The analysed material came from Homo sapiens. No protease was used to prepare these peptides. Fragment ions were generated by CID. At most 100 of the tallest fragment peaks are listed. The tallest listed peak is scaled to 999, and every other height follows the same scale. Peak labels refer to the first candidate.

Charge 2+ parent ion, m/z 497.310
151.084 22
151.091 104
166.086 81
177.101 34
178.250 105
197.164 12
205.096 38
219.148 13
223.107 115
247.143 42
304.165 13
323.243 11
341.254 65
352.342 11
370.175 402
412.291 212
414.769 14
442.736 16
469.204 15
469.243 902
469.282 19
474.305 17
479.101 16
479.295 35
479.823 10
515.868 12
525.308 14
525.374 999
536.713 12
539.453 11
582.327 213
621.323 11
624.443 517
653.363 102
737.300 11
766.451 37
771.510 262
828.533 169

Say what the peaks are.
166.086 y(1) +F, 223.107 y(2) +G, 370.175 y(3) +F, 469.243 y(4) +V, 582.327 y(5) +L, 653.363 y(6) +A, 766.451 y(7) +L, 341.254 b(3) +KVL, 412.291 b(4) +A, 525.374 b(5) +L, 624.443 b(6) +V, 771.510 b(7) +F, 828.533 b(8) +G, 414.769 b(8)^2+, 205.096 y(2)-H2O, 323.243 b(3)-H2O, 219.148 internal VF-CO, 247.143 internal VF, 304.165 internal VFG

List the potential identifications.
{"KVLALVFGF": "very strong"}

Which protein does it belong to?
Mitochondrial ubiquitin ligase activator of NFKB 1 (MUL1, Q969V5), residues 241 to 249.

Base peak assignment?
The peak at m/z 525.374 is b(5): the first 5 residues (KVLAL), charge 1+.

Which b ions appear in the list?
b3, b4, b5, b6, b7 and b8.

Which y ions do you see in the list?
y1, y2, y3, y4, y5, y6 and y7.